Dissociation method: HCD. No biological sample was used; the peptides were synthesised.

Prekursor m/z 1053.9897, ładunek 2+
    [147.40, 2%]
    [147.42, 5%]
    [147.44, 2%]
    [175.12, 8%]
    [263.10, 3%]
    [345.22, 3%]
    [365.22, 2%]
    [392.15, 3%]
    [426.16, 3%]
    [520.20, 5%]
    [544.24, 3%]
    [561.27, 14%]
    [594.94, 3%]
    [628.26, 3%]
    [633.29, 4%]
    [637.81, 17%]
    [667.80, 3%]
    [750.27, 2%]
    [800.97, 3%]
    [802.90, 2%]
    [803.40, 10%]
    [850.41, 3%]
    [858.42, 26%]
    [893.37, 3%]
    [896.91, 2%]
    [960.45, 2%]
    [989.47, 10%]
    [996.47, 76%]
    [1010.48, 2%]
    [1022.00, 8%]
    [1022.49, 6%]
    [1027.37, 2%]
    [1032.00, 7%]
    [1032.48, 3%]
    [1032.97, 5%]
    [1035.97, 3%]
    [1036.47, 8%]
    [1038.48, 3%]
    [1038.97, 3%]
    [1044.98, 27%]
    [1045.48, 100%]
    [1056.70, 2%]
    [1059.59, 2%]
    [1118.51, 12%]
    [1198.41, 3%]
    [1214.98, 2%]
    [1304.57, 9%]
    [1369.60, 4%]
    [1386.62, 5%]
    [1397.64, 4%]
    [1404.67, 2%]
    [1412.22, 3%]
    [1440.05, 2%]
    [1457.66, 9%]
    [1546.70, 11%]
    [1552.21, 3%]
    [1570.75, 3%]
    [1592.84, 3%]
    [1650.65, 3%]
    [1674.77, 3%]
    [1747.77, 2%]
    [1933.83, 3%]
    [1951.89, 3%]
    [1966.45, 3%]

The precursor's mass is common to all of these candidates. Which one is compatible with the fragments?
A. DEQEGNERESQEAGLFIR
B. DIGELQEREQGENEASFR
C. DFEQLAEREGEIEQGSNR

DFEQLAEREGEIEQGSNR, candidate C.

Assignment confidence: almost certain
Assignments:
1045.48  prec-NH3++
996.47  y17++
1044.98  prec-H2O++
858.42  y15++
637.81  y11++
561.27  y5
1118.51  b9
1546.70  b13
989.47  b8
803.40  y7
1304.57  b11
1457.66  y13-NH3
175.12  y1
1386.62  y12-NH3
520.20  b4
633.29  b5
263.10  b2
392.15  b3
544.24  y5-NH3
1570.75  y14-NH3
1674.77  b14